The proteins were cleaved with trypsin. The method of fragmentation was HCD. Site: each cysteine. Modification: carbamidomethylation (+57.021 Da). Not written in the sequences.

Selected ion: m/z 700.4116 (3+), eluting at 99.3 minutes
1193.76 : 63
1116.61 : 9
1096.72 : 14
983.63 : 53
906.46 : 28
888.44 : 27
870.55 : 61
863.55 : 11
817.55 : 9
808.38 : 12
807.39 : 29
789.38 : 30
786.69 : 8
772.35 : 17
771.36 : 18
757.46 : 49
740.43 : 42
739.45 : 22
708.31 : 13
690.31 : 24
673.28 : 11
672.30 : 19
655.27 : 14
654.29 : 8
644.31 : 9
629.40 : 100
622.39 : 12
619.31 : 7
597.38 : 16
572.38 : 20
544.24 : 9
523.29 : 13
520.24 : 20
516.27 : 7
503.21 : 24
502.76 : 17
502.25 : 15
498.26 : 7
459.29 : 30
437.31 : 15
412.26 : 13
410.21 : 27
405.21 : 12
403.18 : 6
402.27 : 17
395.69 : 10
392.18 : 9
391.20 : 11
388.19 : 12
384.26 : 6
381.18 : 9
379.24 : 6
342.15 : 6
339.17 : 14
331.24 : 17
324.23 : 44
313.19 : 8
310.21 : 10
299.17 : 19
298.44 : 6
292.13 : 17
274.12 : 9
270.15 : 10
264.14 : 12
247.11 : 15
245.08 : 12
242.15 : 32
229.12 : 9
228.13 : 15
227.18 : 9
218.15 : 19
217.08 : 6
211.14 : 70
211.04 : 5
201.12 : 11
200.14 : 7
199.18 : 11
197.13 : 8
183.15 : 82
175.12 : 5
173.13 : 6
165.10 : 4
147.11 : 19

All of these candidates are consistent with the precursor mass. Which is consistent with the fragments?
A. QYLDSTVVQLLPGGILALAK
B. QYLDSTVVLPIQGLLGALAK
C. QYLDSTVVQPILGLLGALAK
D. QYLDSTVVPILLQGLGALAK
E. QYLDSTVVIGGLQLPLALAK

(D)
b and y ions that find a matching peak: 12 for A, 17 for B, 14 for C, 21 for D and 12 for E.

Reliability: 99%
Identified fragments: 147.11 [y(1) +K], 218.15 [y(2) +A], 331.24 [y(3) +L], 402.27 [y(4) +A], 459.29 [y(5) +G], 572.38 [y(6) +L], 629.40 [y(7) +G], 757.46 [y(8) +Q], 379.24 [y(8)++], 870.55 [y(9) +L], 983.63 [y(10) +L], 1096.72 [y(11) +I], 1193.76 [y(12) +P], 597.38 [y(12)++], 292.13 [b(2) +QY], 405.21 [b(3) +L], 520.24 [b(4) +D], 708.31 [b(6) +ST], 807.39 [b(7) +V], 906.46 [b(8) +V], 1116.61 [b(10) +PI], 200.14 [y(2)-H2O], 201.12 [y(2)-NH3], 384.26 [y(4)-H2O], 740.43 [y(8)-NH3], 274.12 [b(2)-H2O], 388.19 [b(3)-NH3], 503.21 [b(4)-NH3], 690.31 [b(6)-H2O], 789.38 [b(7)-H2O], 888.44 [b(8)-H2O], 264.14 [a(2)], 183.15 [int. PI-CO], 197.13 [int. VP], 199.18 [int. IL-CO], 211.14 [int. PI], 227.18 [int. IL], 228.13 [int. GLG], 229.12 [int. LD], 242.15 [int. LQ], 299.17 [int. LQG], 310.21 [int. VPI], 313.19 [int. GALA], 324.23 [int. PIL], 392.18 [int. YLD], 403.18 [int. DSTV], 412.26 [int. LLQG], 437.31 [int. PILL], 622.39 [int. PILLQG]